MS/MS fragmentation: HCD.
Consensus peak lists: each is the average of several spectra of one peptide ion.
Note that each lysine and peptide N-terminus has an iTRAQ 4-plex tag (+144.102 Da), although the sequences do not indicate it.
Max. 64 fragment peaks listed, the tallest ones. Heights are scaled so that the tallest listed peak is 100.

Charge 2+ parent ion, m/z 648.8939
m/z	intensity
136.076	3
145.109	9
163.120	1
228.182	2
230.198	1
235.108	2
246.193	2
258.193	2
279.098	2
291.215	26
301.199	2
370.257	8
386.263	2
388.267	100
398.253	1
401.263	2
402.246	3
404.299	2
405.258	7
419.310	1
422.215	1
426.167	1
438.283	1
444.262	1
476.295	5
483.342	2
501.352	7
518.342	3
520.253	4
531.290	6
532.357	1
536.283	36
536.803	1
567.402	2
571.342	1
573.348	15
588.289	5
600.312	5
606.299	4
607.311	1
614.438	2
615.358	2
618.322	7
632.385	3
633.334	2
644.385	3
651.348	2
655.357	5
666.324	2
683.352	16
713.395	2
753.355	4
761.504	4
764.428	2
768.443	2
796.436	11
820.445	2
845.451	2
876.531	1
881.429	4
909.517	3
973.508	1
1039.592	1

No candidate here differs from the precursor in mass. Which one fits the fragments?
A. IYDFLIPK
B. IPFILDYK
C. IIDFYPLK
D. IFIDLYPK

The answer is A. b and y ions matched: 12 for A, 4 for B, 6 for C and 7 for D.

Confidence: 99%
Identified fragments:
291.215,y1
388.267,y2
501.352,y3
614.438,y4
761.504,y5
876.531,y6
1039.592,y7
258.193,b1
536.283,b3
683.352,b4
796.436,b5
909.517,b6
370.257,y2-H2O
483.342,y3-H2O
230.198,a1
655.357,a4
768.443,a5
279.098,YD internal
426.167,YDF internal
136.076,imm(Y)
145.109,cleaved tag